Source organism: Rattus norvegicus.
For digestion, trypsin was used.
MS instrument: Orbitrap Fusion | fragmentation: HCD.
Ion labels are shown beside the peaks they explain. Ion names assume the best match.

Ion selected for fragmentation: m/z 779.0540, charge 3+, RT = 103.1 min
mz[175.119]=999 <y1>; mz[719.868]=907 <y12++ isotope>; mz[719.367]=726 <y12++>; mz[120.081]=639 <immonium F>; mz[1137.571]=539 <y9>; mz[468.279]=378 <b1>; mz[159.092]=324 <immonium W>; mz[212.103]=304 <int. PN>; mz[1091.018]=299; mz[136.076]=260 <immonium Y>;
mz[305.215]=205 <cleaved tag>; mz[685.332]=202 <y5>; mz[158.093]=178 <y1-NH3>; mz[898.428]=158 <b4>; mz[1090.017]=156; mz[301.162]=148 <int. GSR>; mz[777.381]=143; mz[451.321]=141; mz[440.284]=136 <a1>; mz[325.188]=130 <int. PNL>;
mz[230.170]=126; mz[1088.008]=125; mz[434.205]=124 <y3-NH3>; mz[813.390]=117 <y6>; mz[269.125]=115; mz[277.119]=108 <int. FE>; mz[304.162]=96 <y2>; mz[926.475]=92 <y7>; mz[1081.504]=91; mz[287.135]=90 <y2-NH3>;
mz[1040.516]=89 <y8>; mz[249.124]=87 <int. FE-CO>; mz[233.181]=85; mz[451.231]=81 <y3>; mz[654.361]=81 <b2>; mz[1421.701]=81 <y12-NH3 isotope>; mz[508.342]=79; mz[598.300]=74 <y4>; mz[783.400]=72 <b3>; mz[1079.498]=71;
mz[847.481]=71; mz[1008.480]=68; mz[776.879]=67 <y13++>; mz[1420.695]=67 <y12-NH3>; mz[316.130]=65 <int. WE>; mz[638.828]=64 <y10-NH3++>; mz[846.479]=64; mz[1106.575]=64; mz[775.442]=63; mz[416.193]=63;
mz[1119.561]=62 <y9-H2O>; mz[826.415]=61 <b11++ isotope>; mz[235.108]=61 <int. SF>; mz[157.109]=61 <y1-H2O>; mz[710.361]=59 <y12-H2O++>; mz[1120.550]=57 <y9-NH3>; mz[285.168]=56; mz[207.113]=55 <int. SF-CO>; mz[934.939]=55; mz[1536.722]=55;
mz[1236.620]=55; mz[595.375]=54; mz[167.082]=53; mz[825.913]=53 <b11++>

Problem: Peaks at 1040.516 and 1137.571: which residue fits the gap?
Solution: Peak-to-peak difference 97.055; matches proline (P), residue mass 97.053.

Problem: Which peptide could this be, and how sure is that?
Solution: (+304.21)-YWEDGSRPNLQSFFER (prob. 0.99)

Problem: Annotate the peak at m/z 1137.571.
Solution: mz=1137.571; ion=y9; description=the last 9 residues (PNLQSFFER), charge 1+

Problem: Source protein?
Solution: Ganglioside-induced differentiation-associated protein 1-like 1 (Gdap1l1, B4F774), residues 299 to 314.